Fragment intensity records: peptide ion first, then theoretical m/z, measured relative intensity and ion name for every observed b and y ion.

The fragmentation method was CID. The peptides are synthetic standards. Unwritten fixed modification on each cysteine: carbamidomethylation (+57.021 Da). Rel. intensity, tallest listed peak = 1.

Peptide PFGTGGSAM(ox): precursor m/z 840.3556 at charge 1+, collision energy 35
    596.234; 1.000 <y7>
    675.310; 0.829 <b8>
    438.165; 0.293 <y5>
    539.213; 0.268 <y6>
    743.303; 0.268 <y8>
    517.241; 0.195 <b6>
    604.273; 0.195 <b7>
    403.198; 0.146 <b4>
    460.219; 0.122 <b5>
    302.150; 0.073 <b3>
    381.144; 0.073 <y4>
    324.122; 0.049 <y3>
    245.128; 0.024 <b2>

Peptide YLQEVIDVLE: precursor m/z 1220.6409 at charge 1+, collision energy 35
    960.504; 1.000 <b8>
    1073.588; 0.640 <b9>
    861.435; 0.140 <b7>
    746.408; 0.090 <b6>
    633.324; 0.070 <b5>
    405.213; 0.020 <b3>
    534.256; 0.020 <b4>
    588.324; 0.020 <y5>
    944.494; 0.020 <y8>
    816.435; 0.010 <y7>

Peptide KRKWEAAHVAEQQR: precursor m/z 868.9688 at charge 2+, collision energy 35
    1009.517; 1.000 <y9>
    804.921; 0.912 <y13^2>
    728.420; 0.794 <b5>
    1306.702; 0.559 <b11>
    431.236; 0.323 <y3>
    799.457; 0.323 <b6>
    730.384; 0.294 <y6>
    781.913; 0.294 <b13^2>
    938.480; 0.294 <y8>
    1138.560; 0.294 <y10>
    717.884; 0.265 <b12^2>
    1452.734; 0.265 <y12>
    631.316; 0.206 <y5>
    1324.639; 0.206 <y11>
    726.871; 0.177 <y12^2>
    413.298; 0.118 <b3>
    1106.622; 0.118 <b9>
    1177.659; 0.118 <b10>
    1434.760; 0.118 <b12>
    553.815; 0.059 <b9^2>
    569.784; 0.059 <y10^2>
    1562.819; 0.059 <b13>
    285.203; 0.029 <b2>